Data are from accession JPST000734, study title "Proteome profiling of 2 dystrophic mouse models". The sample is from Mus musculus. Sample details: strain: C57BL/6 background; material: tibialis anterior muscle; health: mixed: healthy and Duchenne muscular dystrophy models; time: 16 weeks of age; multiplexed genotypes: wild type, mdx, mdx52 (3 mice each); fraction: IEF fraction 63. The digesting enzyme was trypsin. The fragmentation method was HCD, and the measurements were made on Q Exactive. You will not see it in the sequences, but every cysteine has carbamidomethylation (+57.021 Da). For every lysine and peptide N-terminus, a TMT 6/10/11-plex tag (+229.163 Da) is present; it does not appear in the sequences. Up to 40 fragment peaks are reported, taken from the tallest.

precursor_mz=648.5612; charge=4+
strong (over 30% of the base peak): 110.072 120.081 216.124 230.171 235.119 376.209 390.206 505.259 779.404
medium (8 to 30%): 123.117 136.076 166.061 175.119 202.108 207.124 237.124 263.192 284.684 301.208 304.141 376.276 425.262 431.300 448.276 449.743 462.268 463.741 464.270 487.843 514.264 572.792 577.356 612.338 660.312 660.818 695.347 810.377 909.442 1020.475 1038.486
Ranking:
1. AFPD(-h2o)HFTYEPHEVDATQGYR, 0.85
Molecular formula: C116[13C]4H164N29[15N]O35
Calculated mass: 2590.2080 Da
Precursor error: +3.0 ppm
Explained intensity: 65%
Bond coverage: 11 of 19
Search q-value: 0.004
Species: Mus musculus
Measured neutral mass: 2590.216 Da
Residues the ladder does not order: P3-H5, Y8-E9, P10-H11, A15-Y19
Annotated peaks:
mz,ion
175.119,y1
695.347,y6
810.377,y7
909.442,y8
1038.486,y9
301.208,b1
448.276,b2
779.404,b5
390.206,b5++
463.741,b6++
514.264,b7++
660.312,b9++
1020.475,y9-H2O
505.259,b7-H2O++
207.124,int. PH-CO
235.119,int. PH
110.072,imm(H)
120.081,imm(F)
136.076,imm(Y)
230.171,intact tag
660.818,b9++ 13C